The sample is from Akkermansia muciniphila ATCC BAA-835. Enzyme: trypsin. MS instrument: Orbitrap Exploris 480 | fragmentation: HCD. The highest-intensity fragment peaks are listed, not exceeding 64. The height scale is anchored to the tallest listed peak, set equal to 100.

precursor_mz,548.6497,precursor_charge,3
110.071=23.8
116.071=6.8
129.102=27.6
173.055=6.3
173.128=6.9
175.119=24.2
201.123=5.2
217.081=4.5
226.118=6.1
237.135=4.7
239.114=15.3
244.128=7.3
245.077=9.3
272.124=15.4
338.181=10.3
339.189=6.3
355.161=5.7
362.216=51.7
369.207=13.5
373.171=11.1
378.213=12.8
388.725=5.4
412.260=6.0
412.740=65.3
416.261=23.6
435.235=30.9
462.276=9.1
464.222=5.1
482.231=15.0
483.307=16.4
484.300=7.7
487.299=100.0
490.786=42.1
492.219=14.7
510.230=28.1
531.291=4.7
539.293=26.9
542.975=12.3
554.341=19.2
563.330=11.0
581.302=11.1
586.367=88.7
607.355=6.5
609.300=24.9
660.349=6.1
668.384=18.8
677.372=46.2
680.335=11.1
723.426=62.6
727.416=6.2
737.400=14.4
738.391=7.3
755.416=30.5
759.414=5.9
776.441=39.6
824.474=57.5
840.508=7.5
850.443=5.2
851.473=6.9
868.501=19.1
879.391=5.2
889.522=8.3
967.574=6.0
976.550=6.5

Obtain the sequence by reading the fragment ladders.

Precursor m/z = 548.6497, charge = 3+, neutral mass = 1642.927 Da.

y ions: C-terminus first, starting mass water plus a proton (19.018):
y1 175.119: +156.101 = R
y2 338.181: +163.062 = Y
y3 435.235: +97.054 = P
y4 563.330: +128.095 = K
y5 677.372: +114.042 = N
y6 776.441: +99.069 = V
y7 889.522: +113.081 = L/I
y8 976.550: +87.028 = S
Spacing between the final y ion and MH+: 667.38 = residues left unassigned

b series, N-terminal end first, starting from the mass of a proton (1.007):
b 483.307: +482.300 = residues left unassigned
b 554.341: +71.034 = A
b 668.384: +114.043 = N
b 755.416: +87.032 = S
b 868.501: +113.085 = L/I
b 967.574: +99.073 = V

What the steps support is [482.300 Da]ANSLVNKPYR; they leave the rest open. Each L may be isoleucine.

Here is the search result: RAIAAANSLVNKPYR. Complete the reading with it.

482.300 Da is RAIAA, whose residues add up to 482.297.
Its calculated mass is 1642.927 Da, and the precursor gives 1642.927.

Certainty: 0.99
Explained peaks: 175.119 (y1); 338.181 (y2); 339.189 (y5 2+); 369.207 (b8-H2O 2+); 378.213 (b8 2+); 388.725 (y6 2+); 435.235 (y3); 483.307 (b5); 542.975 (precursor-NH3 3+); 554.341 (b6); 563.330 (y4); 660.349 (y5-NH3); 668.384 (b7); 677.372 (y5); 727.416 (a8); 737.400 (b8-H2O); 738.391 (b8-NH3); 755.416 (b8); 759.414 (y6-NH3); 776.441 (y6); 840.508 (a9); 851.473 (b9-NH3); 868.501 (b9); 889.522 (y7); 967.574 (b10); 976.550 (y8)
Probably mixed in: DGVTHVAGLAR, 2+, precursor 548.30. Ions: 173.055 (b2); 272.124 (b3); 373.171 (b4); 416.261 (y4); 487.299 (y5); 510.230 (b5); 586.367 (y6); 609.300 (b6); 680.335 (b7); 723.426 (y7); 824.474 (y8); 850.443 (b9)